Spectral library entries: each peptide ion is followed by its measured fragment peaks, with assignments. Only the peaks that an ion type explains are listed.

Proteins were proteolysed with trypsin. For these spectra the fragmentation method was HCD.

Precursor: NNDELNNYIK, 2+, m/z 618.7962
129.103 : 329 y1-H2O
130.087 : 294 y1-NH3
136.076 : 999 imm(Y)
147.113 : 527 y1
200.139 : 91 int(LN-CO)
202.084 : 66 int(ND-CO)
212.068 : 216 b2-NH3
215.139 : 352 int(EL-CO)
228.134 : 114 int(LN)
229.093 : 200 b2
230.077 : 71 int(ND)
243.136 : 143 int(EL)
260.198 : 207 y2
278.115 : 89 int(NY)
327.095 : 79 b3-NH3
344.122 : 99 b3
392.160 : 82 int(NNY)
423.260 : 124 y3
505.237 : 80 int(LNNY)
537.305 : 84 y4
634.319 : 80 y5-NH3
651.345 : 299 y5
764.429 : 229 y6
893.467 : 217 y7
1008.499 : 171 y8
1090.477 : 72 b9
Reliability: 99%

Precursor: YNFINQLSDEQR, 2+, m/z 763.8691
173.129 : 27 int(LS-CO)
175.119 : 129 y1
200.141 : 35 int(IN-CO)
201.125 : 28 int(LS)
214.156 : 20 int(QL-CO)
228.135 : 59 int(IN)
233.165 : 135 int(FI-CO)
234.125 : 65 int(NF-CO)
242.151 : 21 int(QL)
243.109 : 57 int(NQ)
250.119 : 77 a2
261.088 : 121 b2-NH3
261.160 : 47 int(FI)
262.120 : 49 int(NF)
278.114 : 994 b2
303.178 : 156 y2
375.201 : 72 int(NFI)
397.188 : 43 a3
408.158 : 26 b3-NH3
425.183 : 380 b3
432.221 : 173 y3
547.250 : 70 y4
634.280 : 412 y5
729.356 : 22 y6-H2O
747.365 : 370 y6
857.421 : 37 y7-H2O
858.392 : 81 y7-NH3
875.422 : 236 y7
972.436 : 137 y8-NH3
989.467 : 999 y8
1102.551 : 367 y9
1232.592 : 31 y10-NH3
1249.623 : 251 y10
Reliability: 99%